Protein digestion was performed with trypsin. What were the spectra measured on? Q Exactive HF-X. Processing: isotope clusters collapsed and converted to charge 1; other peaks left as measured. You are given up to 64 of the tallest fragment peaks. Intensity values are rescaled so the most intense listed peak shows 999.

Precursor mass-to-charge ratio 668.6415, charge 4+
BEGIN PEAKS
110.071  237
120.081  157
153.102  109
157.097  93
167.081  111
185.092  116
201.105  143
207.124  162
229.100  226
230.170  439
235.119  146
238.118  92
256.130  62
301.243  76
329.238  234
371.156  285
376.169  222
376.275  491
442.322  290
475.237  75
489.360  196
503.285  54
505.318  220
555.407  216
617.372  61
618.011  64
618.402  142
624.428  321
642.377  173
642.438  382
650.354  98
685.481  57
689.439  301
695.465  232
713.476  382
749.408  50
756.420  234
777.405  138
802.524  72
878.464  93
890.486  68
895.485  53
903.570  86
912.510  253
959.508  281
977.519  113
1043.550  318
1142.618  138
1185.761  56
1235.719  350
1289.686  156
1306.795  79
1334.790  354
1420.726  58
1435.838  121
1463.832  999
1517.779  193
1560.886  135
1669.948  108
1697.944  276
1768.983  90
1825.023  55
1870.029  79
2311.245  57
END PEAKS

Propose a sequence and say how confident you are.
[TMT6plex]-LC[Carbamidomethyl]FLDK[TMT6plex]VEPHATIAEIK[TMT6plex]
Estimated confidence: 99%

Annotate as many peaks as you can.
ion	m/z
imm H	110.071
imm F	120.081
whole tag	230.170
y1	376.275
y2	489.360
b2	503.285
y3	618.402
b3	650.354
y4	689.439
y5	802.524
b5	878.464
y6	903.570
b6	1235.719
a7	1306.795
b7	1334.790
a8	1435.838
b8	1463.832
b9	1560.886
a10	1669.948
b10	1697.944
b11	1768.983
b12	1870.029

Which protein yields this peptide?
Very-long-chain enoyl-CoA reductase (TECR, Q9NZ01), residues 17 to 33.